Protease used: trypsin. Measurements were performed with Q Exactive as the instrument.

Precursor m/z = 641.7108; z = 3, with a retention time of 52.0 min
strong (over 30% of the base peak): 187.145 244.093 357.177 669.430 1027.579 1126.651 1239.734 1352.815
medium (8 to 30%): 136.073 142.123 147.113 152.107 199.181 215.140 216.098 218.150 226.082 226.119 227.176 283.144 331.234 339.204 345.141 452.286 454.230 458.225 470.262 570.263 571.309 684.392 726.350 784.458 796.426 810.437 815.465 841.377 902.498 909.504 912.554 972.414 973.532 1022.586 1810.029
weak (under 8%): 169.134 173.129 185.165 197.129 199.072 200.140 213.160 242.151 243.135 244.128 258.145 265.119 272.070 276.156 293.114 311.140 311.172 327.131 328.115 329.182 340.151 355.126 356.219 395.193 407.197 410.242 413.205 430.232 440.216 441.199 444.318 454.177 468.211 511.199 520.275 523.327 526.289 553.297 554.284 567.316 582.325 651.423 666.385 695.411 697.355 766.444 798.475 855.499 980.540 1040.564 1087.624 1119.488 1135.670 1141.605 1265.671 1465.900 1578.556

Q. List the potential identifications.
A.
  LTNEIIIVDKDPQLIAK, probability 99%

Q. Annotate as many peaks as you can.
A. 147.113: y1, 185.165: internal IV-CO, 187.145: a2, 197.129: b2-H2O, 199.181: internal II-CO, 200.140: y2-H2O, 213.160: internal IV, 215.140: b2, 216.098: internal TN, 218.150: y2, 226.082: internal NE-H2O, 226.119: internal PQ, 227.176: internal II, 242.151: internal QL, 243.135: internal EI, 244.093: internal NE, 244.128: internal DK, 311.172: b3-H2O, 327.131: internal TNE-H2O, 329.182: b3, 331.234: y3, 339.204: internal PQL, 345.141: internal TNE, 356.219: internal EII, 357.177: internal NEI, 430.232: a4, 440.216: b4-H2O, 441.199: b4-NH3, 444.318: y4, 452.286: internal PQLI, 454.230: internal DPQL, 458.225: b4, 470.262: internal NEII, 523.327: internal PQLIA, 553.297: b5-H2O, 554.284: b5-NH3, 571.309: b5, 666.385: b6-H2O, 669.430: y6, 684.392: b6, 766.444: y7-H2O, 784.458: y7, 912.554: y8, 1027.579: y9, 1126.651: y10, 1239.734: y11, 1352.815: y12, 1465.900: y13, 1810.029: y16

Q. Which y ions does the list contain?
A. y1, y2, y3, y4, y6, y7, y8, y9, y10, y11, y12, y13 and y16.

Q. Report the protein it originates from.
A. TrkA family potassium uptake protein (FUT82_14105, A0AAE6IX65, Treponema phagedenis), residues 23 to 39; it is shared, with other genes numbering 1.

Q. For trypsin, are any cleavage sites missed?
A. 1 missed: after K10.